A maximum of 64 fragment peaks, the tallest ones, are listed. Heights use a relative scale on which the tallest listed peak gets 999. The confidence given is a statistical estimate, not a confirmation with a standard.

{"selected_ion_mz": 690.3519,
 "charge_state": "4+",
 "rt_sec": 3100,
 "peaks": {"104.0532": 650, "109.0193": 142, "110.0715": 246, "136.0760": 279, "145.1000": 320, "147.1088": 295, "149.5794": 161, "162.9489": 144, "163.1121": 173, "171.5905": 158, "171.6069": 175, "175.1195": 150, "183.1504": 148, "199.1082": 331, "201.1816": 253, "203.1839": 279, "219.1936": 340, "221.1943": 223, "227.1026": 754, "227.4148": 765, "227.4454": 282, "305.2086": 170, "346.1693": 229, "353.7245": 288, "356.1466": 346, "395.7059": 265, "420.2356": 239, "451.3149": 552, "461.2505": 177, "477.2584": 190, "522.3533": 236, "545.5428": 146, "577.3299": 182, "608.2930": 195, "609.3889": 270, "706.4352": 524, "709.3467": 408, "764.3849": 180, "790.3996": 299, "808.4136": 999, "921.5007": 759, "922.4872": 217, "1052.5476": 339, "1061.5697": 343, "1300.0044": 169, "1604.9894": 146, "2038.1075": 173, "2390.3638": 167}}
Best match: [+304.2054]-N[+0.9840]GMTVLMMGSADALPEEPSAK[+304.2054] (prob. 99%)
Mods: an iTRAQ 8-plex tag on the N-terminus, deamidation on N1 and an iTRAQ 8-plex tag on K21; Elemental formula: C103[13C]14H196N28[15N]2O39S3; Intensity explained: 55%; Bond coverage: 12 of 20; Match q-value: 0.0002; Neutral mass: 2757.378 Da; Residues whose order the peaks leave open: M8-L14, P15-E17
Peaks accounted for:
y1	451.3149
y2	522.3533
y3	609.3889
y4	706.4352
y4++	353.7245
y7	1061.5697
b1	420.2356
b2	477.2584
b3	608.2930
b4	709.3467
b5	808.4136
b6	921.5007
b7	1052.5476
b5-H2O	790.3996
internal-PE-CO	199.1082
internal-PE	227.1026
internal-PEE	356.1466
M immonium	104.0532
tag ion	305.2086

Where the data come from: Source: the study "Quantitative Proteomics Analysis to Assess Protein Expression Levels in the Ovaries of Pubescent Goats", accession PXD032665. The origin of the sample is Capra hircus. Recorded for this sample: strain: Anhui white goat; material: ovary; itraq mix: prepubertal and pubertal ovaries. Proteolytic enzyme: trypsin. The mass spectrometer was Q Exactive HF.